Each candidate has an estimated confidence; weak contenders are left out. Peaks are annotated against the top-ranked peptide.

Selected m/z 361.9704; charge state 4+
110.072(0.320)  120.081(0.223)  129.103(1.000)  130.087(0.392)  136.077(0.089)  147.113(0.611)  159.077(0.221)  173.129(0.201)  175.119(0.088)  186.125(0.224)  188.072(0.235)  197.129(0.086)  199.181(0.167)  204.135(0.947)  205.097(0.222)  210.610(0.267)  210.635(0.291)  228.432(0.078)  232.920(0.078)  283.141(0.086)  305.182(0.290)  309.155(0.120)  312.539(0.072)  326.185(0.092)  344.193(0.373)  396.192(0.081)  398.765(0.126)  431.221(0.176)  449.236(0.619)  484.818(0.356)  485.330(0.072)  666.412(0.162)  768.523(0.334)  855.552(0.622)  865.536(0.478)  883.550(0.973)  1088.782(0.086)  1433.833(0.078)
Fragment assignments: 129.103 y1-H2O | 883.550 b8 | 204.135 y2 | 855.552 a8 | 449.236 y5 | 147.113 y1 | 865.536 b8-H2O | 130.087 y1-NH3 | 344.193 y4-H2O | 305.182 y3 | 186.125 y2-H2O | 159.077 GT internal | 173.129 a2 | 431.221 y5-H2O | 666.412 b6-NH3 | 398.765 b7 2+
Peptide candidates:
1. LSRRLGISLSGTGK (highly likely, 90%)
Elemental formula: C61H113N21O19 | Intensity explained: 68% | Bonds covered: 6 of 13 | Species: Bacillus subtilis | Neutral mass: 1443.852 Da

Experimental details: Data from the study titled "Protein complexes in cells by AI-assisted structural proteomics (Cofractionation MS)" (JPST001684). Sample source (organism): Bacillus subtilis subsp. subtilis str. 168. Sample conditions: strain: 168. Digestion protease: trypsin. Data acquired on Q Exactive.